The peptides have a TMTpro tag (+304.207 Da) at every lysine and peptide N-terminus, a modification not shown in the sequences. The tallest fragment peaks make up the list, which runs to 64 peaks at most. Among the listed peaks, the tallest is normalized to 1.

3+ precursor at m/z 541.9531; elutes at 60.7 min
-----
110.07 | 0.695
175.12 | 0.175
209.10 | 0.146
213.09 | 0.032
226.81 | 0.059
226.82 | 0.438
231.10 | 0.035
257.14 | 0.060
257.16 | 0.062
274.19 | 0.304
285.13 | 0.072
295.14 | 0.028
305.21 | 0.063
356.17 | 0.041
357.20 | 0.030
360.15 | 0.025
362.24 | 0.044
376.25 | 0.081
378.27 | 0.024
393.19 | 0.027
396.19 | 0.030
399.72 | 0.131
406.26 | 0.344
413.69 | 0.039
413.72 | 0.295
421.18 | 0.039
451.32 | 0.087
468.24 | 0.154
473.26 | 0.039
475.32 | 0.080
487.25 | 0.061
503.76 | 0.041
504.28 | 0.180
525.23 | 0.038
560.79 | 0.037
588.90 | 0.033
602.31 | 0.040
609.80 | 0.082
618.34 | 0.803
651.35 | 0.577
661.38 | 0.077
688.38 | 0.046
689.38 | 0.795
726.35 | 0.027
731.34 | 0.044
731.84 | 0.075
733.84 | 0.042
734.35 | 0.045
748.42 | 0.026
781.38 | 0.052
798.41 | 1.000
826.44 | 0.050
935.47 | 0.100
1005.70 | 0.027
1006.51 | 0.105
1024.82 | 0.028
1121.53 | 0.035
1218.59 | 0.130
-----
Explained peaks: {"175.12": "y1 +R", "274.19": "y2 +V", "504.28": "y4 +TE", "651.35": "y5 +F", "798.41": "y6 +F", "935.47": "y7 +H", "468.24": "y7++", "1006.51": "y8 +A", "503.76": "y8++", "1121.53": "y9 +D", "1218.59": "y10 +P", "609.80": "y10++", "406.26": "b1 +T", "618.34": "b3 +PD", "689.38": "b4 +A", "826.44": "b5 +H", "413.72": "b5++", "487.25": "b6++ +F", "560.79": "b7++ +F", "257.16": "y2-NH3", "781.38": "y6-NH3", "602.31": "b8-H2O++", "378.27": "a1", "475.32": "a2", "661.38": "a4", "209.10": "internal AH", "213.09": "internal PD", "231.10": "internal TE", "257.14": "internal HF-CO", "285.13": "internal HF", "295.14": "internal FF", "356.17": "internal AHF", "396.19": "internal FFT", "421.18": "internal PDAH", "525.23": "internal FFTE", "110.07": "imm H", "305.21": "cleaved tag"}
Putative peptide: TPDAHFFTEVR (prob. 99%)
Precursor error: -0.2 ppm | Explained intensity: 83% | Backbone bonds with an ion: 9 of 10 | Neutral mass: 1622.837 Da

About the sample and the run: The peptides come from proteins digested with trypsin. The data come from Orbitrap Fusion Lumos.